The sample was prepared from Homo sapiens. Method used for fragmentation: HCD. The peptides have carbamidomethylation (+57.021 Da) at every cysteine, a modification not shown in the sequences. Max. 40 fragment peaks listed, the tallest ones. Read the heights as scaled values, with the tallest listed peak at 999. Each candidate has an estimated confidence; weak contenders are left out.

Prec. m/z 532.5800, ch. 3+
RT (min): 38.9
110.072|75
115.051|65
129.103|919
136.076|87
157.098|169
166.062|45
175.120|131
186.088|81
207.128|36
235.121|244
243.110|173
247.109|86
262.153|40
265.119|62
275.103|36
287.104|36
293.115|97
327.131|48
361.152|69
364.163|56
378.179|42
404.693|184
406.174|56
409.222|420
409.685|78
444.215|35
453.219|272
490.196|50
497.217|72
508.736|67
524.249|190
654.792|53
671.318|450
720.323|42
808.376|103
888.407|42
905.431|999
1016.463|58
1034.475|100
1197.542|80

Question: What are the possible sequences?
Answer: GVGGQYEPHFDFSR
Conf.: 0.99

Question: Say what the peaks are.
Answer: 110.072 is imm H, 115.051 is int GG, 129.103 is a2, 136.076 is imm Y, 157.098 is b2, 175.120 is y1, 186.088 is int GQ, 235.121 is int PH, 243.110 is int GGQ, 262.153 is y2, 265.119 is int YE-CO, 275.103 is int YE-H2O, 293.115 is int YE, 364.163 is int EPH, 404.693 is y6(2+), 406.174 is int GGQY, 409.222 is y3, 444.215 is y7-H2O(2+), 453.219 is y7(2+), 497.217 is int PHFD, 508.736 is y8-H2O(2+), 524.249 is y4, 654.792 is y10-NH3(2+), 671.318 is y5, 720.323 is y12(2+), 808.376 is y6, 888.407 is y7-NH3, 905.431 is y7, 1016.463 is y8-H2O, 1034.475 is y8, 1197.542 is y9